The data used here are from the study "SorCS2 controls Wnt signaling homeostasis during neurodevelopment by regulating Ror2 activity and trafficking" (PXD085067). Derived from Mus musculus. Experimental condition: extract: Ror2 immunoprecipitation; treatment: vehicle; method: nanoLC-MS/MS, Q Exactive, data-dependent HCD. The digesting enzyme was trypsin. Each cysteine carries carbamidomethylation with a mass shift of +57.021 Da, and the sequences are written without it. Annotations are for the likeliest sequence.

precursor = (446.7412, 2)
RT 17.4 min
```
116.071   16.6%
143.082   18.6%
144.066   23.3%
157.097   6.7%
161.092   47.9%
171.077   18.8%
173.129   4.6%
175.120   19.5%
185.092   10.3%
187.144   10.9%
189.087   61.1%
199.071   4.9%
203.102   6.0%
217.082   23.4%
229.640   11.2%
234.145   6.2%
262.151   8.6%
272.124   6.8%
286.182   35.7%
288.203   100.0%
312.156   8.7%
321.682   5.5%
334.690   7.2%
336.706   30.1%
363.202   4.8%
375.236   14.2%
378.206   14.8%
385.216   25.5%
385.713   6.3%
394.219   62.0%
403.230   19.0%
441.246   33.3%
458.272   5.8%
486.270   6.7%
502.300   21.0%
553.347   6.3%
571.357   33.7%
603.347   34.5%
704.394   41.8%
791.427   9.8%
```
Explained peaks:
m/z 175.120: y1
m/z 288.203: y2
m/z 375.236: y3
m/z 704.394: y6
m/z 791.427: y7
m/z 189.087: b2
m/z 486.270: y4-H2O
m/z 171.077: b2-H2O
m/z 161.092: a2
Putative peptide: TSLSESIR (prob. 95%)
PTMs: none
Chemical formula: C36H65N11O15
Precursor mass error: +1.9 ppm
Explained intensity: 38%
Bond coverage: 5 of 7
Organism: Mus musculus
Neutral mass: 891.468 Da